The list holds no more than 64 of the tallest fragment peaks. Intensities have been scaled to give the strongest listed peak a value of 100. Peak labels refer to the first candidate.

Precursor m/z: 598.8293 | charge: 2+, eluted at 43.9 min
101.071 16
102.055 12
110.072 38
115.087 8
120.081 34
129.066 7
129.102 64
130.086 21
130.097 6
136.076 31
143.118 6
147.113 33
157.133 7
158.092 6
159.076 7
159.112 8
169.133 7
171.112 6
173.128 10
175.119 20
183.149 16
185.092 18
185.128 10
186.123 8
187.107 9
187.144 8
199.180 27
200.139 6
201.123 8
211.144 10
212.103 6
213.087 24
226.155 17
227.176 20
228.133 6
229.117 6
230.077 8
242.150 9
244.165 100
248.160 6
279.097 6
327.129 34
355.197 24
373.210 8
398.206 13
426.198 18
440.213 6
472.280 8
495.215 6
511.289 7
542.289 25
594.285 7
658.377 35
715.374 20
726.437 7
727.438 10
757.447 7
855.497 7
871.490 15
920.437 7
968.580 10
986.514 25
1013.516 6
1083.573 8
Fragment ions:
y2	244.17
y1-H2O	129.10
y6	658.38
internal-PDN	327.13
y1	147.11
y9	986.51
y10++	542.29
y3-H2O	355.20
y1-NH3	130.09
internal-PDNV	426.20
y2-H2O	226.16
a2	183.15
y8	871.49
imm E	102.06
b2	211.14
y4	472.28
y3	373.21
y10	1083.57
y7	757.45
b4	440.21
First choice: LPDNVSVVEPK [secure]
Elemental formula: C53H89N13O18
Calculated monoisotopic mass: 1195.6449 Da
Mass error: -0.7 ppm
Backbone bonds with an ion: 9 of 10
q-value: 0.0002
Neutral mass: 1195.644 Da
Peptide ends: one end was not made by the enzyme
Residues whose order the peaks leave open: S6-V7

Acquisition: This one is from Drosophila melanogaster. The peptides come from proteins digested with trypsin. Tandem mass spectra were obtained on Q Exactive by means of HCD fragmentation.